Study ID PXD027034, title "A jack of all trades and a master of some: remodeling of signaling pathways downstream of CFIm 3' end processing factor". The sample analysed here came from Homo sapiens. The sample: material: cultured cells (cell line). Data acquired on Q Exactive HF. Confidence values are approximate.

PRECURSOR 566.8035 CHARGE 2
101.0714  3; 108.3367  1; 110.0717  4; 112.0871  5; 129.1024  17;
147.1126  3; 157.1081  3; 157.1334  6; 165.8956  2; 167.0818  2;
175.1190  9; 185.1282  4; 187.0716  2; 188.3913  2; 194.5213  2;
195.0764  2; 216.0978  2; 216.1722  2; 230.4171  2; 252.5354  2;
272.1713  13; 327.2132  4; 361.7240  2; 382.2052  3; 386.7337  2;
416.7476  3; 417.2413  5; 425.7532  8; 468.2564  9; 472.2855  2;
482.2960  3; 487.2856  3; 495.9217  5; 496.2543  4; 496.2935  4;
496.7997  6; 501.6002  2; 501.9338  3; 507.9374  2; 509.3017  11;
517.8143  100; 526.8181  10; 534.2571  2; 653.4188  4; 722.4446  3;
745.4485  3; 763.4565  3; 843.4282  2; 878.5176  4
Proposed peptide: ALQS(ph)PKRPR [99%]
Calculated monoisotopic mass: 1131.5914 Da
Precursor mass error: +0.9 ppm
Intensity explained: 58%
Bond coverage: 4 of 8
Stretches of unproven order: A1-L2, Q3-S4, P5-R7
Annotated peaks:
y1: 175.12
y2: 272.17
y5: 653.42
y5++: 327.21
b2: 185.13
y1-H2O: 157.11
y6-H3PO4: 722.44
y6-H3PO4++: 361.72
y7-H3PO4++: 425.75
y8-H3PO4++: 482.30
b4-H3PO4: 382.21
b7-H3PO4: 763.46
b7-H2O: 843.43
a2: 157.13
prec-H3PO4++: 517.81
immonium Q: 101.07
immonium R-NH3: 112.09